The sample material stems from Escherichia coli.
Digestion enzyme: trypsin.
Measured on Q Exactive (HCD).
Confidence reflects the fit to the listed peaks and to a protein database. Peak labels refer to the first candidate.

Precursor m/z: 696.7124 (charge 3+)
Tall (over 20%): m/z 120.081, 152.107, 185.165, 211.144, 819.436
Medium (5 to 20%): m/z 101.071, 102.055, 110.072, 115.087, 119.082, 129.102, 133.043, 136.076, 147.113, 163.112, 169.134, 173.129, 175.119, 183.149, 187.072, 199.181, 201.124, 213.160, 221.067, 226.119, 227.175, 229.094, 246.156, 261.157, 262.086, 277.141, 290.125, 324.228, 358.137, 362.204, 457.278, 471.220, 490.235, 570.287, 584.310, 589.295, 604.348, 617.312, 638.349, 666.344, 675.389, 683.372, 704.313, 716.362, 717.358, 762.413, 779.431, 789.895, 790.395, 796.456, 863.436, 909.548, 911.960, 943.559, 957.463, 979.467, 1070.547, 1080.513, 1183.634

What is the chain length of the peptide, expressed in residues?
18 residues in total.

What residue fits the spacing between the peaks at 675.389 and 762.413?
The separation is 87.024, consistent with serine (S) at residue mass 87.032.

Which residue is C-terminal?
The residue is lysine (K).

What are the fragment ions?
y1 +K (147.113), y2 +N (261.157), y3 +K[Crotonyl] (457.278), y4 +F (604.348), y5 +A (675.389), y6 +S (762.413), y7 +G (819.436), y8 +C[Carbamidomethyl] (979.467), y8^2 (490.235), y9 +T (1080.513), b2 +VL (213.160), b5 +NNE (570.287), b6 +I (683.372), b7 +I (796.456), b8 +L (909.548), y1-H2O (129.102), b6-NH3 (666.344), b7-NH3 (779.431), a2 (185.165), internal NNE (358.137), internal LNNE (471.220), imm E (102.055), imm F (120.081), imm C(cam) (133.043)

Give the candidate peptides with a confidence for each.
VLNNEIILVTC[Carbamidomethyl]GSAFK[Crotonyl]NK (confident)

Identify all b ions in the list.
b2, b5, b6, b7 and b8.

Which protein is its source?
Elongation factor G (fusA, P0A6N0), residues 256 to 273.

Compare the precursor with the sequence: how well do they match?
The calculated value is m/z 696.7101, and the resulting error is +3.3 ppm.